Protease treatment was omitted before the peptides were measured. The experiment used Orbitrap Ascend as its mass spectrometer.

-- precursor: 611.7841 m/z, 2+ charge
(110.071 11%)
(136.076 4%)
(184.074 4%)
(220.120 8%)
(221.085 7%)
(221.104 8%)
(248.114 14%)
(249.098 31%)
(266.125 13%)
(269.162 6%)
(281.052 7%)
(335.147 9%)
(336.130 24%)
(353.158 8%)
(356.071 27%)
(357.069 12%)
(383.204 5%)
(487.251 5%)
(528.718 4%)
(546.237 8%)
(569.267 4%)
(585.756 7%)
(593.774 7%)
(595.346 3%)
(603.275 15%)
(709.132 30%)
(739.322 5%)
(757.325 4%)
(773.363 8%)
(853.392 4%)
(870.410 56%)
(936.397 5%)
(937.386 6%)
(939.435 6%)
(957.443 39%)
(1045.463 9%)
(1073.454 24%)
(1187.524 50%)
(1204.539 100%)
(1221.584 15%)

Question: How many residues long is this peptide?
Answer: The peptide has 11 residues.

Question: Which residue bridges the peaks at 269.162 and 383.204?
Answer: The spacing of 114.042 matches asparagine (N), whose residue mass is 114.043.

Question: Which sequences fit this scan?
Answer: QHSPGFGENHL, 0.99

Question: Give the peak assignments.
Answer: imm. H (110.071); b2-H2O (248.114); b2-NH3 (249.098); b2 (266.125); y2 (269.162); b3-H2O (335.147); b3-NH3 (336.130); b3 (353.158); y3 (383.204); b10 2+ (546.237); y5 (569.267); p-NH3 2+ (603.275); y7 (773.363); y8-NH3 (853.392); y8 (870.410); b9-H2O (936.397); b9-NH3 (937.386); y9-H2O (939.435); y9 (957.443); b10-H2O (1073.454)

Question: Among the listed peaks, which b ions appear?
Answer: b2, b3 and b10.

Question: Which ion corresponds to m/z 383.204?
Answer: Identity of m/z 383.204: y3 - the last 3 residues (NHL), charge 1+.